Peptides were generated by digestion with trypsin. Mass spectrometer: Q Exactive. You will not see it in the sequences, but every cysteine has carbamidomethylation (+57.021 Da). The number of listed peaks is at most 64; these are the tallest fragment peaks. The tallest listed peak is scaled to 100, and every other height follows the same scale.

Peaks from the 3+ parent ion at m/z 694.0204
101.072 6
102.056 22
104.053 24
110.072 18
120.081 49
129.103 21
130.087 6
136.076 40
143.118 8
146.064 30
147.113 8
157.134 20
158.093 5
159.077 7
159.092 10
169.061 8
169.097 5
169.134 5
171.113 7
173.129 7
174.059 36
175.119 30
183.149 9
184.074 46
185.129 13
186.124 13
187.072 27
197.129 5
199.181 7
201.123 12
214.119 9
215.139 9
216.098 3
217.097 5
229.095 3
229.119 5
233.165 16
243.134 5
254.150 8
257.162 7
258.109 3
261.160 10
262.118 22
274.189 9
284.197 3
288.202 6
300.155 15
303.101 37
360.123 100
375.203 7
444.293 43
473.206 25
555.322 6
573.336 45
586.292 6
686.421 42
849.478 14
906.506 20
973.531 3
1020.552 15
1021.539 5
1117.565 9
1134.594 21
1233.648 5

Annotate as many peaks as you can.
[(175.119, "y1"), (274.189, "y2"), (444.293, "y4"), (573.336, "y5"), (686.421, "y6"), (849.478, "y7"), (906.506, "y8"), (1020.552, "y9"), (1134.594, "y10"), (174.059, "b1"), (303.101, "b2"), (360.123, "b3"), (473.206, "b4"), (586.292, "b5"), (158.093, "y1-NH3"), (257.162, "y2-NH3"), (555.322, "y5-H2O"), (1117.565, "y10-NH3"), (146.064, "a1"), (143.118, "internal GL-CO"), (159.077, "internal EG-CO"), (169.061, "internal EG-H2O"), (171.113, "internal GL"), (186.124, "internal NV-CO"), (187.072, "internal EG"), (214.119, "internal NV"), (215.139, "internal IE-CO"), (229.095, "internal NN"), (233.165, "internal LF-CO"), (243.134, "internal IE"), (261.160, "internal LF"), (262.118, "internal FN"), (284.197, "internal GLL"), (300.155, "internal EGL"), (375.203, "internal LFN"), (102.056, "Imm-E"), (104.053, "Imm-M"), (120.081, "Imm-F"), (136.076, "Imm-Y")]

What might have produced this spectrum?
(+42.01)-MEGLLFNVNNGYIEGIVR
Match probability: 99%

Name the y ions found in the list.
y1, y2, y4, y5, y6, y7, y8, y9 and y10.